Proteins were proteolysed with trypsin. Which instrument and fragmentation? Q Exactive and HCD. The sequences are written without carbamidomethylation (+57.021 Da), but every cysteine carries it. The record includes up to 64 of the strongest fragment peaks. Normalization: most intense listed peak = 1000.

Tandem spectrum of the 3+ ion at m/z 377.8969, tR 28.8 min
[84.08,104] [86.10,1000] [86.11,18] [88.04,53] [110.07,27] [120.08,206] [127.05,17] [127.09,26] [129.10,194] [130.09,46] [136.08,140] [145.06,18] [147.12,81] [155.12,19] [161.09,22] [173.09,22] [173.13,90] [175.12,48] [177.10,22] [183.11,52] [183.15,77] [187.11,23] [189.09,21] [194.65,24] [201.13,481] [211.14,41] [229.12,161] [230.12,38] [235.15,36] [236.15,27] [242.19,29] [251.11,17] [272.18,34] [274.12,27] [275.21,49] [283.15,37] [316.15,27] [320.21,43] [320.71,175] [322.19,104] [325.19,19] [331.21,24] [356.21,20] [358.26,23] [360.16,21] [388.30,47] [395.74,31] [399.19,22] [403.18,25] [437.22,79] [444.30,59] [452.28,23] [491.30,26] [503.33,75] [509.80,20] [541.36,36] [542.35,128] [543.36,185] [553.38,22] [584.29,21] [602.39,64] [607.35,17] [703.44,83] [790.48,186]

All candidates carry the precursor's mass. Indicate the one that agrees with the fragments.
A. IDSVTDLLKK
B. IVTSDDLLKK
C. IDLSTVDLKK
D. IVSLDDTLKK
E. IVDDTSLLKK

C = IDLSTVDLKK. b and y ion matches: 8 for A, 5 for B, 12 for C, 5 for D and 5 for E.

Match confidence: 0.99
Labelled peaks: 84.08 imm K-NH3; 86.10 imm L/I; 88.04 imm D; 129.10 y1-H2O; 130.09 y1-NH3; 147.12 y1; 161.09 int ST-CO; 189.09 int ST; 194.65 y3 2+; 201.13 a2; 229.12 b2; 242.19 int LK; 275.21 y2; 316.15 int DLS; 388.30 y3; 395.74 y7 2+; 403.18 int STVD; 452.28 y8 2+; 503.33 y4; 509.80 y9 2+; 602.39 y5; 703.44 y6; 790.48 y7